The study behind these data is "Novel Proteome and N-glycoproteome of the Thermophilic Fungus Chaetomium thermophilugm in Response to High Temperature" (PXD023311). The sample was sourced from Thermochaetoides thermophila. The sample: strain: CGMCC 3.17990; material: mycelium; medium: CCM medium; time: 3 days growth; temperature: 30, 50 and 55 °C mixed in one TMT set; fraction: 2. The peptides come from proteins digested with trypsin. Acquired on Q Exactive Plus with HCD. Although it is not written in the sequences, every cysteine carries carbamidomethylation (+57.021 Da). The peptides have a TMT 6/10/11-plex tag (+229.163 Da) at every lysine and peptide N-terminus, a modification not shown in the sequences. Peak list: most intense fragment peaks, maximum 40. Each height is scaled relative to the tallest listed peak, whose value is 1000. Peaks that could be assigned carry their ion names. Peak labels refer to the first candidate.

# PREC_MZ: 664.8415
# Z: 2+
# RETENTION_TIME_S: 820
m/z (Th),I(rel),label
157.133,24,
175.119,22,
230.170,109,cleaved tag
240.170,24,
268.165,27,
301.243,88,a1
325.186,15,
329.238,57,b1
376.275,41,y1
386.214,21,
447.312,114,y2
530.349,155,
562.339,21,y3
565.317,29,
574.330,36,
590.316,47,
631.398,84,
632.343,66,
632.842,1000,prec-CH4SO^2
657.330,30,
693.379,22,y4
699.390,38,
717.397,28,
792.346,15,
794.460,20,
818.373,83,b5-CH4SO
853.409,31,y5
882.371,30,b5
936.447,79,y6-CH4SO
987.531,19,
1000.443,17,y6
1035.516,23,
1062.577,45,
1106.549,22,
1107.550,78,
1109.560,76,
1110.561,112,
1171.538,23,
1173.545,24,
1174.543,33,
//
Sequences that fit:
- VM(+15.99)CMDAK (90%)
Modified residues: oxidation on M2 | Calculated mass: 1327.6704 Da | Mass error: -1.5 ppm | Bonds covered: 6 of 6 | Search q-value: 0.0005 | Source protein: Succinate--CoA ligase [ADP-forming] subunit beta, mitochondrial (CTHT_0005390, G0RY46) | Residues: 695-701 | Protein's organism: Chaetomium thermophilum | Measured neutral mass: 1327.668 Da